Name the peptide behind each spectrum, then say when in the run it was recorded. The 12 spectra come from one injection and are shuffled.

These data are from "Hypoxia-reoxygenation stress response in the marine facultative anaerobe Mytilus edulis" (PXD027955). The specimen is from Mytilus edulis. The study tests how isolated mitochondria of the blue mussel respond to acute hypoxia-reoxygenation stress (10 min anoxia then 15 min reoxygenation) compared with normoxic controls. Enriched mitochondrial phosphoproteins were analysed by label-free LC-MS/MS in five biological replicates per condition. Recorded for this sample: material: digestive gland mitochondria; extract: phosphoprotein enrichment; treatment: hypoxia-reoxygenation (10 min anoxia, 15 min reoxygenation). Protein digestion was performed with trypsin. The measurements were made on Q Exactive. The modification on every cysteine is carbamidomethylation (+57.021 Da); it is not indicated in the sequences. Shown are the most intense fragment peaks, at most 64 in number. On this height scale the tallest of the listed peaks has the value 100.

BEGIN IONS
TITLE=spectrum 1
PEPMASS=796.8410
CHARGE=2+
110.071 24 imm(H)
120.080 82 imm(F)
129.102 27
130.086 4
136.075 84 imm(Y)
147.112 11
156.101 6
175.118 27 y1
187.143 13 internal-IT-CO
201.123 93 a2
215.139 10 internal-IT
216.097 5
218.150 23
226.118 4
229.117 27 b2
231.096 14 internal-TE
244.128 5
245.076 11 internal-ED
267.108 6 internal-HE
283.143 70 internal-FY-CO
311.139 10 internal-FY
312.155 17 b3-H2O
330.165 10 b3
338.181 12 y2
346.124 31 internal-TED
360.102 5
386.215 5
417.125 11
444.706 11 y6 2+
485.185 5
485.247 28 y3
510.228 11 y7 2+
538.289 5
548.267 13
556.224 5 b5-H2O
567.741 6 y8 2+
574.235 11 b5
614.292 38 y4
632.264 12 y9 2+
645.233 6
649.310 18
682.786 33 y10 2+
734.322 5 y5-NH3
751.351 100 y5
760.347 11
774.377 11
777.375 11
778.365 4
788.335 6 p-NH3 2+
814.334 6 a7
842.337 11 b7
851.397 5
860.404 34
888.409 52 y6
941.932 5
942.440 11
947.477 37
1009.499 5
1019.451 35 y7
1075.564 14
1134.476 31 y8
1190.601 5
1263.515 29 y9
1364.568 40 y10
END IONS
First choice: DITEDMHHEFYR
ID confidence: almost certain
RT: 76.6 min

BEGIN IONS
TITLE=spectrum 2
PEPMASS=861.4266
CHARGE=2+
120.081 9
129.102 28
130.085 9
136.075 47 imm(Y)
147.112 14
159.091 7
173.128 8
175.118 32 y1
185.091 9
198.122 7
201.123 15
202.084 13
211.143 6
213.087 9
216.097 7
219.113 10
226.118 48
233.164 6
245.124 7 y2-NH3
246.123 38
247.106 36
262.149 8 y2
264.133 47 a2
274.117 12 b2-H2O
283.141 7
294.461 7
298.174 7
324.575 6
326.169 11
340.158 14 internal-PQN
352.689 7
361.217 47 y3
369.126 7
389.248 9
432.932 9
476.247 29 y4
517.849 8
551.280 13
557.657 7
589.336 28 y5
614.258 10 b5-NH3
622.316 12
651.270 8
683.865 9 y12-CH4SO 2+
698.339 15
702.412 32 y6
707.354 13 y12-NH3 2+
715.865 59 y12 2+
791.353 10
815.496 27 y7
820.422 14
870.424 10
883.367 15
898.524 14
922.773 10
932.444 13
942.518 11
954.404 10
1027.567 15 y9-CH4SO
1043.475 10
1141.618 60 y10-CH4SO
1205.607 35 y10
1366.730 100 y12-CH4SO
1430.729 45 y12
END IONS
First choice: QYPQNEM[Oxidation]LLLDVSR
ID confidence: almost certain
RT: 88.9 min

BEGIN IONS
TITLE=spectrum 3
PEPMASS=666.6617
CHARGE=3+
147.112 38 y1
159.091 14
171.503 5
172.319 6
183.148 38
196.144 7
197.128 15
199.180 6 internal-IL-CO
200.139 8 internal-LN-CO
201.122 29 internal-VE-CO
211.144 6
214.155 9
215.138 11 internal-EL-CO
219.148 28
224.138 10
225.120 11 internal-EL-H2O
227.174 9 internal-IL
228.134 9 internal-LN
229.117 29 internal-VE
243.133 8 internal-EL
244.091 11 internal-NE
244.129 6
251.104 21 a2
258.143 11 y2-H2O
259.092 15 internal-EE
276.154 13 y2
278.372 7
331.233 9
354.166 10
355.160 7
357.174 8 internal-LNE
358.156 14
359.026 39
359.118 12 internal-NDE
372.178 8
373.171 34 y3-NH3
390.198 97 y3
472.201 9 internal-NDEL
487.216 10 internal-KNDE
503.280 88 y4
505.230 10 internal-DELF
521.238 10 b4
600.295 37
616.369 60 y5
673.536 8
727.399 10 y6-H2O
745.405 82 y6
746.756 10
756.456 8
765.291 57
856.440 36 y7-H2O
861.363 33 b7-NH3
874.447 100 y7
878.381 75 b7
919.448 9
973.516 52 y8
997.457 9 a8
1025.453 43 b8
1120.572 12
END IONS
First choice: DYKNDELFVEEILNEK
ID confidence: almost certain
RT: 134.1 min

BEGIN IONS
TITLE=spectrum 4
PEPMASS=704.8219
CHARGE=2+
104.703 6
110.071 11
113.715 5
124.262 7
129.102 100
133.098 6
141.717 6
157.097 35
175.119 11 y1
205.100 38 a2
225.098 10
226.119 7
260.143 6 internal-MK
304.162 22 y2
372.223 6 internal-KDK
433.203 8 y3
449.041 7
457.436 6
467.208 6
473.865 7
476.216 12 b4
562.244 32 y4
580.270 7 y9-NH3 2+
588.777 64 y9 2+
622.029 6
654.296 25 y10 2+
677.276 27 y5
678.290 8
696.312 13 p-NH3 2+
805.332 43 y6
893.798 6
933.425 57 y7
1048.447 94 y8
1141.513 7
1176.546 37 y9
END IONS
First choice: TMKDKQDEEER
ID confidence: almost certain
RT: 7.3 min

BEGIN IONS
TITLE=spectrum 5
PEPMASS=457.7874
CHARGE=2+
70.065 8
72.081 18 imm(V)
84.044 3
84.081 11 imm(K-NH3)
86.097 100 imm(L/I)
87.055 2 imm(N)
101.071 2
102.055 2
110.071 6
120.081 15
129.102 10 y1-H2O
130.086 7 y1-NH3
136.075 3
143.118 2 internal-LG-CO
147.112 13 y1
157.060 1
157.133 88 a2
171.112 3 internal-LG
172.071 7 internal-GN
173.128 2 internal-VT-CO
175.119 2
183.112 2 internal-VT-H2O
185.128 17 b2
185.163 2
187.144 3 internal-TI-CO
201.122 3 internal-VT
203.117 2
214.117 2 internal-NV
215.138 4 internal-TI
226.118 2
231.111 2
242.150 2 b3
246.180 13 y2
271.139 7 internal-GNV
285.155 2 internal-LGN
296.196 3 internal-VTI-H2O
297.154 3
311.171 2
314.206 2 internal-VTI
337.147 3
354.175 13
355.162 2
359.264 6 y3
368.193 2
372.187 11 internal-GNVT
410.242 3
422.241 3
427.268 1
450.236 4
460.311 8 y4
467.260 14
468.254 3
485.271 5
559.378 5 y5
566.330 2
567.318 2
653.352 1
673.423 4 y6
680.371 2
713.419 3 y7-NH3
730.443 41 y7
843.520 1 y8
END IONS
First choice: ALGNVTIVK
ID confidence: almost certain
RT: 52.9 min

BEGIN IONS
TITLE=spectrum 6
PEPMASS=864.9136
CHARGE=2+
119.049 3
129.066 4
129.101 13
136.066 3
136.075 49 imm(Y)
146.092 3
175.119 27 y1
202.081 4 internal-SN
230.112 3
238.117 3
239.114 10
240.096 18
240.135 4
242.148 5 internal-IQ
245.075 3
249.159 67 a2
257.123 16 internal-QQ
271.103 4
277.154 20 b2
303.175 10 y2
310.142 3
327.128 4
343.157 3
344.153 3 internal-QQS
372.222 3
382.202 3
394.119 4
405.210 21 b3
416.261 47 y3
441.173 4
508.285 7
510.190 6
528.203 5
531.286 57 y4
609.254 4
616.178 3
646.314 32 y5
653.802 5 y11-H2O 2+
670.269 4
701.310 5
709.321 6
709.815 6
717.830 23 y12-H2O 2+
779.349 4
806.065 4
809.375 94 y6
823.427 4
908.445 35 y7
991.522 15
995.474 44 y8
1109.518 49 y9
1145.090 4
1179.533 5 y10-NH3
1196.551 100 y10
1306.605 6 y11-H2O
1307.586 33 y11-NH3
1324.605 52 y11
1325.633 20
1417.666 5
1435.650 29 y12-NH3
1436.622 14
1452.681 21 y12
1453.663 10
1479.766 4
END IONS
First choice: YIQQSNSVYDDLQR
ID confidence: almost certain
RT: 70.2 min

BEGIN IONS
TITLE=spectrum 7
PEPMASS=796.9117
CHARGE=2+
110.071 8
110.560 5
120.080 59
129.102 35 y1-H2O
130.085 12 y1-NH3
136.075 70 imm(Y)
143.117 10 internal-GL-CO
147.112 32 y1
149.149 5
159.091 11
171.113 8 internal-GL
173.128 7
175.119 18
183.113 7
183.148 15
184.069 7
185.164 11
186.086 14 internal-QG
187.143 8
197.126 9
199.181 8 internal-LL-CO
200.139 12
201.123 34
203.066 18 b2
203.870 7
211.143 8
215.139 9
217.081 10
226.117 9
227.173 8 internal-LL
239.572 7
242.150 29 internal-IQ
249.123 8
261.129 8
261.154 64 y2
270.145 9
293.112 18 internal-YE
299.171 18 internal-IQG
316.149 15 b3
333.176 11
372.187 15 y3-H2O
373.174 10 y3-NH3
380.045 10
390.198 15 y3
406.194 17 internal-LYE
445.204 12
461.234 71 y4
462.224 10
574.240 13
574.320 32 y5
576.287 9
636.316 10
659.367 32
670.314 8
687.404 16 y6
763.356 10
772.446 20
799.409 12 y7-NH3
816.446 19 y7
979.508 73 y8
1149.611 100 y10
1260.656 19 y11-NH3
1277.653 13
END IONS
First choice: SDIQGLYELLAENK
ID confidence: almost certain
RT: 130.6 min

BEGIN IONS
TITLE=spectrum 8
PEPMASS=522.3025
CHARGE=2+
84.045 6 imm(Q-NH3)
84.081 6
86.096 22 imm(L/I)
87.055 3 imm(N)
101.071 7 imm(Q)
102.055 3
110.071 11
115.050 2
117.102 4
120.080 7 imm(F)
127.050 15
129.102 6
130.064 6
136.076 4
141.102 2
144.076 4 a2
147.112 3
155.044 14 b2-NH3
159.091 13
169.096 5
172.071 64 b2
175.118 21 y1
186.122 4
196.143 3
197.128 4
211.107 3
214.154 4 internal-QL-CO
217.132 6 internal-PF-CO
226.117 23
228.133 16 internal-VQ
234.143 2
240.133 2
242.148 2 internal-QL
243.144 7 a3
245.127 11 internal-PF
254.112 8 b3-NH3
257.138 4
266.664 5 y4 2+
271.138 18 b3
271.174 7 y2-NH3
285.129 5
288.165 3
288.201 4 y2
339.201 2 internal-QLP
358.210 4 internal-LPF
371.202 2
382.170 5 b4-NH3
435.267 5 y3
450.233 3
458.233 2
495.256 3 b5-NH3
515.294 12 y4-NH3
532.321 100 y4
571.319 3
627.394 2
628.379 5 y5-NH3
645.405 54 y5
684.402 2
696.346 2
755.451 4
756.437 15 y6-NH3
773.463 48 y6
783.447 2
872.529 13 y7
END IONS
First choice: GNVQLPFIR
ID confidence: almost certain
Likely also present: HFPSINWLISHSK, 3+, precursor 522.61. Ions: y1 147.112, y2 234.143, y3 371.202, y4 458.233, y5 571.319, y6 684.402, b6 696.346
RT: 89.3 min

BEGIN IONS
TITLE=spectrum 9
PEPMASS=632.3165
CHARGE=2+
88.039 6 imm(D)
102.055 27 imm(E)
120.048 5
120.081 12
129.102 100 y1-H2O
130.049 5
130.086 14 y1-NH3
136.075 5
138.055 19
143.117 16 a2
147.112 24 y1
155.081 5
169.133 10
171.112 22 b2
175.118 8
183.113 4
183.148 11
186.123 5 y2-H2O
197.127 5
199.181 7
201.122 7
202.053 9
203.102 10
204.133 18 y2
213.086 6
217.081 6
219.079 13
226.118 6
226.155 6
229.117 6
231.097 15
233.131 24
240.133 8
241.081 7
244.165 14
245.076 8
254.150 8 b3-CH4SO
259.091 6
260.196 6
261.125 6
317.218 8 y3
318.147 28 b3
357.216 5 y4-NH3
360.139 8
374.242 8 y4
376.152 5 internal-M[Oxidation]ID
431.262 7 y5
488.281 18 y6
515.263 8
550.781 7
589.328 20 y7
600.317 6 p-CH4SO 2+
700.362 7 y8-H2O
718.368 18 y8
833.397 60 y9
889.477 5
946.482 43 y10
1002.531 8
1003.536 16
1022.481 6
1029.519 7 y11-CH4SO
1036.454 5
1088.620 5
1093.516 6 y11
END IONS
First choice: VAM[Oxidation]IDETGGGLGK
ID confidence: almost certain
RT: 51.0 min

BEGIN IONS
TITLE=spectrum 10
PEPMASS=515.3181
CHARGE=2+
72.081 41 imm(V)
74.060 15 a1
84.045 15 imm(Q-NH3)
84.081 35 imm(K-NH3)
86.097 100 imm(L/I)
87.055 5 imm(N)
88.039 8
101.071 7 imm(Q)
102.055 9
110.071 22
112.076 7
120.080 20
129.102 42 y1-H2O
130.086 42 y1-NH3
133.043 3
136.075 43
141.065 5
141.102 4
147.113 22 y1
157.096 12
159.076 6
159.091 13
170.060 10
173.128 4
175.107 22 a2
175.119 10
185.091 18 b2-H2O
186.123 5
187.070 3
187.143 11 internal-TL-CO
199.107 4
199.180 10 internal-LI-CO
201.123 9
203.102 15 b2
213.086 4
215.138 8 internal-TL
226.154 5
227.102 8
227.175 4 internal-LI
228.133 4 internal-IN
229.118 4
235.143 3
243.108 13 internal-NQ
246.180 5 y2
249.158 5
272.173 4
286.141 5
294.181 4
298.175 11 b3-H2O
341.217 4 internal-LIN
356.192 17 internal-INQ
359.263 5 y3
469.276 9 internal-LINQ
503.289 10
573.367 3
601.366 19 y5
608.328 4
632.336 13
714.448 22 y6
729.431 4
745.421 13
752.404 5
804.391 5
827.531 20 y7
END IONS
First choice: TTLINQLVK
ID confidence: almost certain
RT: 74.6 min

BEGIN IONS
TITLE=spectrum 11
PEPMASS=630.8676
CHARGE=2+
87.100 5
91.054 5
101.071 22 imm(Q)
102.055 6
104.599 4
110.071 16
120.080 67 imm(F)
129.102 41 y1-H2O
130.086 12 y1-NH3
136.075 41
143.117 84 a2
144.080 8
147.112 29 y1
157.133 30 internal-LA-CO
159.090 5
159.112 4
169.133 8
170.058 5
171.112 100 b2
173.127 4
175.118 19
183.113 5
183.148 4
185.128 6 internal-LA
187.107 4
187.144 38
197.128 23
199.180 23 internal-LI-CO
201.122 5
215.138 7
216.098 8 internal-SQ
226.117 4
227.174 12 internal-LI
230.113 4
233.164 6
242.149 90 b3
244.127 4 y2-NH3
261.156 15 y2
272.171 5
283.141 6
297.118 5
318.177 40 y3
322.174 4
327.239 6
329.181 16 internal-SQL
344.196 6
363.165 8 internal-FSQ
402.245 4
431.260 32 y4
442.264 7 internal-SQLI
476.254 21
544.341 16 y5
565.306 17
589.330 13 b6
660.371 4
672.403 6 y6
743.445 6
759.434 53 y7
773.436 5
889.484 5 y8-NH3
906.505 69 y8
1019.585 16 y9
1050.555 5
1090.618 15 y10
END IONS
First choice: GLALFSQLIGNK
ID confidence: almost certain
RT: 119.4 min

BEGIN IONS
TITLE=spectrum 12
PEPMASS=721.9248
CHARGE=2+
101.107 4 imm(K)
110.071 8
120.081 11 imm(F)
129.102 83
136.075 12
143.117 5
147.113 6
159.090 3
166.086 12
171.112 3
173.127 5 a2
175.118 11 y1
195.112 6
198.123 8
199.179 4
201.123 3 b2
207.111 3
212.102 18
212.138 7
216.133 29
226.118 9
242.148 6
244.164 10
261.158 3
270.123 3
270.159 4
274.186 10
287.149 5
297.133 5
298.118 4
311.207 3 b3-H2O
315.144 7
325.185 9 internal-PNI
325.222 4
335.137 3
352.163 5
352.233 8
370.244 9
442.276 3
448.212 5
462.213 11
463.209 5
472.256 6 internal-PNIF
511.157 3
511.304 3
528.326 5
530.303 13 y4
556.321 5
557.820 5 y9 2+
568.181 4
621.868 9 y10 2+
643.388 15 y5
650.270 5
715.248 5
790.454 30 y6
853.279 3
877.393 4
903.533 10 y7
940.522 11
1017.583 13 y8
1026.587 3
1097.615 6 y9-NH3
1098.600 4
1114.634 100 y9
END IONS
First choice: LSKPNIFILQNR
ID confidence: almost certain
RT: 77.0 min